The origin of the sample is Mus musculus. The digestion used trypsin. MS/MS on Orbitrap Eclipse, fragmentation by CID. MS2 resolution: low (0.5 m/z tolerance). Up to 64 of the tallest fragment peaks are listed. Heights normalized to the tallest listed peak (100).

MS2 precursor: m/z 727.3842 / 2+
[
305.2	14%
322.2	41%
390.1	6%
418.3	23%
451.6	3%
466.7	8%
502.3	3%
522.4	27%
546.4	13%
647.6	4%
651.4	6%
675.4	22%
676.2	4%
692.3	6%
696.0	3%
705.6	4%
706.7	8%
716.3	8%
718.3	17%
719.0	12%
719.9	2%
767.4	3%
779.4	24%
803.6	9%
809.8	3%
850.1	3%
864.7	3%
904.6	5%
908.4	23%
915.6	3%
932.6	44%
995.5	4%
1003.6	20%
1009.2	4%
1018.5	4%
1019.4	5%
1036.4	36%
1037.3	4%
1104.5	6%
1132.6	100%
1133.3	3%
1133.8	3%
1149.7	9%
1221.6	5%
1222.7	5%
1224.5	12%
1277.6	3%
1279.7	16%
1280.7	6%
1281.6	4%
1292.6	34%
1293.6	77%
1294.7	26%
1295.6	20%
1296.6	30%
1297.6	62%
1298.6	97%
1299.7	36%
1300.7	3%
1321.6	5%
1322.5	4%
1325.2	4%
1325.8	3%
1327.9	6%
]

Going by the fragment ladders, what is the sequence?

Given a precursor m/z of 727.3842 and a charge of 2+, the neutral mass equals 1452.754 Da.

y-ion ladder, read starting at the C-terminus, from H2O plus a proton (19.018):
y2 322.2: +303.2 = maybe F + R, or M(+15.99) + R; order not shown
y4 522.4: +200.2 = maybe A + E, or L/I + S, or T + V; order not shown
y5 651.4: +129.0 = E
y6 779.4: +128.0 = Q
y7 908.4: +129.0 = E
y8 1036.4: +128.0 = Q
From the end of the y ladder to the whole peptide (MH+): 417.4 = L/I with the terminal +304.21

The b series goes from the N-terminus, and its starting value is a proton (1.007):
b1 418.3: +417.3 = L/I with the terminal +304.21
b2 546.4: +128.1 = Q
b3 675.4: +129.0 = E
b4 803.6: +128.2 = Q
b5 932.6: +129.0 = E
b6 1003.6: +71.0 = A
b7 1132.6: +129.0 = E
b8 1279.7: +147.1 = F
Subtract the last b ion from the whole peptide (MH+, less water): 156.1 = R

The spectrum is assigned to (tmtpro)-LQEQEAEFR, calculated mass 1452.753 Da. The mass differences alone cannot distinguish L from I.

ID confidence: 99%
Ion assignments: y(2) +FR 322.2 | y(4) +AE 522.4 | y(5) +E 651.4 | y(6) +Q 779.4 | y(7) +E 908.4 | y(8) +Q 1036.4 | b(1) +(tmtpro)-L 418.3 | b(2) +Q 546.4 | b(3) +E 675.4 | b(4) +Q 803.6 | b(5) +E 932.6 | b(6) +A 1003.6 | b(7) +E 1132.6 | b(8) +F 1279.7 | y(2)-NH3 305.2 | y(8)-H2O 1018.5 | y(8)-NH3 1019.4 | b(5)-NH3 915.6 | a(3) 647.6 | a(5) 904.6 | prec-H2O²⁺ 718.3 | y(8) 13C 1037.3 | b(8) 13C 1280.7